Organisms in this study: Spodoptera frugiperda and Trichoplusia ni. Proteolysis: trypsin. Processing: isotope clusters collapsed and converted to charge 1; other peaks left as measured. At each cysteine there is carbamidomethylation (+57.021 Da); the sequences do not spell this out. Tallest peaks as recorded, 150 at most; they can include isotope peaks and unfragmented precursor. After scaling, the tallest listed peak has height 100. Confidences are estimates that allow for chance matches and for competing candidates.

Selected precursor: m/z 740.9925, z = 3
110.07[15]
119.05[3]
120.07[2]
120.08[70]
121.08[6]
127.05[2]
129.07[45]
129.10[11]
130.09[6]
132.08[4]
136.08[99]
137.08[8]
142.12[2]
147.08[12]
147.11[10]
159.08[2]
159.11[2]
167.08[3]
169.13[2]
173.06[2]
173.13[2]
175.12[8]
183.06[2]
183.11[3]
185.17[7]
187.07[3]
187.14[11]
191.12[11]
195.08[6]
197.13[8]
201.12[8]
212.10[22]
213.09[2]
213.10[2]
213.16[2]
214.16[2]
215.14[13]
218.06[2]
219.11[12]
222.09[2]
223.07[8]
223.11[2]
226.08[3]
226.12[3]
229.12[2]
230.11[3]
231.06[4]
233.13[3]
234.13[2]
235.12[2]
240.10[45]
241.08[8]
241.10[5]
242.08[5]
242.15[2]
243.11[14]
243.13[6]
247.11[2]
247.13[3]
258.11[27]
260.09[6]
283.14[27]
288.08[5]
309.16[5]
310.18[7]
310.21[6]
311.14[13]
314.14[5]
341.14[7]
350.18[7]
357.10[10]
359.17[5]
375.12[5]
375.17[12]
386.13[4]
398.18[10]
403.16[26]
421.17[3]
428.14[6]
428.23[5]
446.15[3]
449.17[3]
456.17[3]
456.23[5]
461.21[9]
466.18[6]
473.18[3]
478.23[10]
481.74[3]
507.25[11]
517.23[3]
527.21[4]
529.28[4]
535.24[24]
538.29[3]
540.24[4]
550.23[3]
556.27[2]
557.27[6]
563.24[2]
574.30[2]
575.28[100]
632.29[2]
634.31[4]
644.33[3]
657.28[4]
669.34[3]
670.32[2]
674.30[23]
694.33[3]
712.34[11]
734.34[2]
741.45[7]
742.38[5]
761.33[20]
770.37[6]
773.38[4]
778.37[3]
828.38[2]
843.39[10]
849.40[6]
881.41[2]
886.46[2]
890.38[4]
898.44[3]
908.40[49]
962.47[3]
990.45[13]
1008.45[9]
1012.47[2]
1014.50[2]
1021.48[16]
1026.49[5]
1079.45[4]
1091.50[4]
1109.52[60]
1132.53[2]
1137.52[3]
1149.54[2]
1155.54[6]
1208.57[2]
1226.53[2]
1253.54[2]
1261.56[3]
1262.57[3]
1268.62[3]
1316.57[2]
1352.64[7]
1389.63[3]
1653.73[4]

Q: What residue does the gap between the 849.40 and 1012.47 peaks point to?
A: Between the peaks lies a gap of 163.07, matching tyrosine (Y), for which the residue mass is 163.06.

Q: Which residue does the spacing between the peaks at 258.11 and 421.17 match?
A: Observed difference: 163.06. Matching residue: tyrosine (Y). Residue mass: 163.06.

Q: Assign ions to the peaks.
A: 575.28 = y5, 136.08 = Imm-Y, 120.08 = Imm-F, 1109.52 = y9, 240.10 = b2-H2O, 283.14 = int(YF-CO), 258.11 = b2, 403.16 = b3-H2O, 535.24 = int(PYHH), 212.10 = int(PN), 110.07 = Imm-H, 311.14 = int(YF), 219.11 = int(FA), 191.12 = int(FA-CO), 712.34 = y6, 478.23 = y4, 398.18 = int(PYH), 197.13 = int(VP), 137.08 = Imm-Y 13C, 241.08 = b2-NH3, 1352.64 = y12, 121.08 = Imm-F 13C, 557.27 = y5-H2O, 849.40 = y7, 260.09 = int(DGS), 309.16 = int(PPN), 288.08 = int(DDG), 375.12 = int(DDGS), 456.23 = int(PPNF), 242.08 = int(DGS-H2O), 359.17 = int(PNF), 241.10 = b2-H2O 13C, 1653.73 = y15, 231.06 = int(DD), 1091.50 = y9-H2O, 694.33 = y6-H2O, 421.17 = b3, 230.11 = a2, 187.07 = int(AD), 449.17 = int(FADD), 550.23 = b4-H2O, 159.08 = int(AD-CO), 213.10 = int(PN) 13C, 120.07 = y1, 1012.47 = y8, 632.29 = int(PYHHP), 235.12 = int(HP), 173.06 = int(DG), 169.13 = int(VP-CO), 734.34 = y13^2

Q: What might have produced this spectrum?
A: EQYFADDGSVPYHHPPNFT
Conf.: 99%

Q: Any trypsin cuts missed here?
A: Zero missed sites.